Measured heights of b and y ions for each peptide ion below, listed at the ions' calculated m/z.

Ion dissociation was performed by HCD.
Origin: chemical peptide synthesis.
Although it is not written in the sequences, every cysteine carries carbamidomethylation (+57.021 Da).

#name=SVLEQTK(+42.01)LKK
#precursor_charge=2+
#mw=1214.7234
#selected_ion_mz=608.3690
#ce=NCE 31
                   mz    relative abundance            assignment
              147.113                    14                    y1
              187.108                    64                    b2
              275.208                    12                    y2
              300.192                    17                    b3
              388.292                     7                    y3
              394.255                     5                  y6²⁺
              429.234                     6                    b4
              458.777                    13                  y7²⁺
              515.319                   100                  y8²⁺
              557.293                     1                    b5
              558.397                    10                    y4
              564.853                     9                  y9²⁺
              658.341                     1                    b6
              659.445                    24                    y5
              787.504                    36                    y6
              828.446                     1                    b7
              916.546                    58                    y7
              941.530                     2                    b8
             1029.630                    62                    y8

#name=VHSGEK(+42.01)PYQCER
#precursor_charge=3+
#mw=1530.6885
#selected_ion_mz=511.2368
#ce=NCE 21
                   mz    relative abundance            assignment
              175.119                     2                    y1
              232.600                     2                  y3²⁺
              237.135                     8                    b2
              296.629                     5                  y4²⁺
              304.162                     3                    y2
              324.167                     2                    b3
              340.672                    58                  b6²⁺
              389.198                    21                  b7²⁺
              426.687                   100                  y6²⁺
              464.192                    29                    y3
              470.730                    13                  b8²⁺
              510.231                     9                    b5
              511.740                    38                  y7²⁺
              534.759                     8                  b9²⁺
              592.251                    59                    y4
              648.288                     5                 y10²⁺
              680.336                    79                    b6
              755.314                    18                    y5
              777.389                     1                    b7
              852.367                    78                    y6
              940.452                     4                    b8

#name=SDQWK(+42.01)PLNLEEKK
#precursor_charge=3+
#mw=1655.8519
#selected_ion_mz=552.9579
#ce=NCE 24
                   mz    relative abundance            assignment
              147.113                     3                    y1
              203.066                    29                    b2
              275.208                     7                    y2
              331.125                    18                    b3
              380.714                     2                  y6²⁺
              404.250                     1                    y3
              485.782                    56                  y8²⁺
              517.204                     7                    b4
              533.293                     6                    y4
              570.835                    67                  y9²⁺
              646.377                    10                    y5
              663.874                   100                 y10²⁺
              687.310                    10                    b5
              727.904                    57                 y11²⁺
              760.420                    17                    y6
              785.417                    13                 y12²⁺
              873.504                     2                    y7
              970.557                    38                    y8
             1140.662                     2                    y9

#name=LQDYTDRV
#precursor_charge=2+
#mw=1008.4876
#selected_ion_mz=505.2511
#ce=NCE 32
                   mz    relative abundance            assignment
              118.086                     2                    y1
              242.150                    16                    b2
              274.187                    14                    y2
              327.166                     2                  y5²⁺
              357.177                     6                    b3
              389.214                     7                    y3
              448.709                     2                  y7²⁺
              490.262                    18                    y4
              653.325                    36                    y5
              768.352                   100                    y6
              896.411                    18                    y7

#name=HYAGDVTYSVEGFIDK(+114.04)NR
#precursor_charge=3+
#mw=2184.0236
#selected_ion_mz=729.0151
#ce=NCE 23
                   mz    relative abundance            assignment
              175.119                    19                    y1
              372.669                    12                  b7²⁺
              482.254                    18                  y7²⁺
              497.717                    27                  b9²⁺
              531.300                    19                    y3
              596.309                    15                  y9²⁺
              639.826                    23                 y10²⁺
              640.283                    21                 b12²⁺
              643.283                    18                    b6
              646.327                    74                    y4
              744.331                    35                    b7
              759.411                    52                    y5
              906.479                    30                    y6
              907.394                    26                    b8
              942.958                    30                 y16²⁺
              963.501                   100                    y7
              994.427                    24                    b9
             1092.543                    66                    y8
             1093.495                    38                   b10
             1278.644                    22                   y10

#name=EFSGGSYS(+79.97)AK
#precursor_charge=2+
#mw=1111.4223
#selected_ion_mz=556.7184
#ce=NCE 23
                   mz    relative abundance            assignment
              147.113                    11                    y1
              218.150                     7                    y2
              277.118                    31                    b2
              364.150                     6                    b3
              385.148                    31                    y3
              418.663                    55                  y8²⁺
              492.197                     3                  y9²⁺
              548.212                    25                    y4
              635.244                    26                    y5
              692.265                    46                    y6
              749.287                    53                    y7
              836.319                   100                    y8

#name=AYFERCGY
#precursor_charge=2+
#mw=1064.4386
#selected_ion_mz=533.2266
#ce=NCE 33
                   mz    relative abundance            assignment
              182.081                     7                    y1
              235.108                    13                    b2
              239.103                     2                    y2
              399.133                     3                    y3
              416.176                     6                  y6²⁺
              497.708                     1                  y7²⁺
              555.234                    15                    y4
              667.320                     2                    b5
              684.277                    33                    y5
              827.350                     1                    b6
              831.345                   100                    y6
              884.372                     3                    b7
              994.409                     6                    y7

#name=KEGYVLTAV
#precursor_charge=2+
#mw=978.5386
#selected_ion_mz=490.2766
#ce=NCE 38
                   mz    relative abundance            assignment
              118.086                    86                    y1
              189.123                    60                    y2
              258.145                    16                    b2
              290.171                     5                    y3
              315.166                     7                    b3
              396.219                     1                  b7²⁺
              478.230                    29                    b4
              577.298                   100                    b5
              690.382                    27                    b6
              791.430                    10                    b7
              862.467                     3                    b8

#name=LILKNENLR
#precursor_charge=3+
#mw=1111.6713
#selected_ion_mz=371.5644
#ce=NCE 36
                   mz    relative abundance            assignment
              175.119                    20                    y1
              227.175                     3                    b2
              288.203                     7                    y2
              356.224                     2                  b6²⁺
              387.217                    10                  y6²⁺
              402.246                    15                    y3
              443.759                     1                  y7²⁺
              531.289                    18                    y4
              645.331                   100                    y5
              773.426                    32                    y6
              886.510                     6                    y7

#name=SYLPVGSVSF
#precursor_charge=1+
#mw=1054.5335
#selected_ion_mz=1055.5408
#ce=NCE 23
                   mz    relative abundance            assignment
              251.103                     1                    b2
              364.187                     4                    b3
              461.239                     4                    b4
              496.240                     3                    y5
              560.308                    10                    b5
              617.329                     8                    b6
              692.361                   100                    y7
              704.361                    11                    b7
              803.430                    26                    b8
              805.445                    14                    y8
              890.462                    11                    b9

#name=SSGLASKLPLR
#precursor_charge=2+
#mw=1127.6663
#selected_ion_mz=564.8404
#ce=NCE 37
                   mz    relative abundance            assignment
              175.071                    12                    b2
              175.119                    30                    y1
              232.093                    47                    b3
              288.203                     2                    y2
              313.721                     4                  y5²⁺
              345.177                    11                    b4
              357.237                     7                  y6²⁺
              385.256                    57                    y3
              392.756                    15                  y7²⁺
              416.214                     6                    b5
              449.298                     6                  y8²⁺
              477.808                    13                  y9²⁺
              498.340                    46                    y4
              503.246                     1                    b6
              521.324                    10                 y10²⁺
              626.435                    29                    y5
              631.341                     1                    b7
              713.467                    86                    y6
              744.425                     3                    b8
              784.504                   100                    y7
              897.588                     7                    y8
              954.609                    19                    y9
             1041.641                     2                   y10

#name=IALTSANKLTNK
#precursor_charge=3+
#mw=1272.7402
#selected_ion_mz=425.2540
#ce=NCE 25
                   mz    relative abundance            assignment
              147.113                     3                    y1
              185.128                    33                    b2
              261.156                     4                    y2
              298.213                     2                    b3
              362.203                     4                    y3
              394.735                     2                  y7²⁺
              438.251                    16                  y8²⁺
              475.287                     4                    y4
              488.775                    43                  y9²⁺
              545.317                    99                 y10²⁺
              580.835                   100                 y11²⁺
              603.382                     2                    y5
              717.425                     5                    y6
              788.462                     5                    y7
              875.495                    14                    y8
              976.542                     9                    y9

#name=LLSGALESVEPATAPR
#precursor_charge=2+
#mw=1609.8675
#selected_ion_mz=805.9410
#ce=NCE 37
                   mz    relative abundance            assignment
              175.119                     5                    y1
              227.175                    16                    b2
              272.172                    15                    y2
              314.207                     3                    b3
              343.209                    10                    y3
              371.229                     2                    b4
              442.266                    12                    b5
              444.257                     5                    y4
              515.294                     3                    y5
              555.350                     2                    b6
              612.346                   100                    y6
              741.389                    33                    y7
              840.457                    24                    y8
              927.489                    71                    y9
             1056.532                    66                   y10
             1169.616                    38                   y11
             1240.653                     8                   y12
             1297.675                    14                   y13
             1384.707                    30                   y14
             1497.791                     1                   y15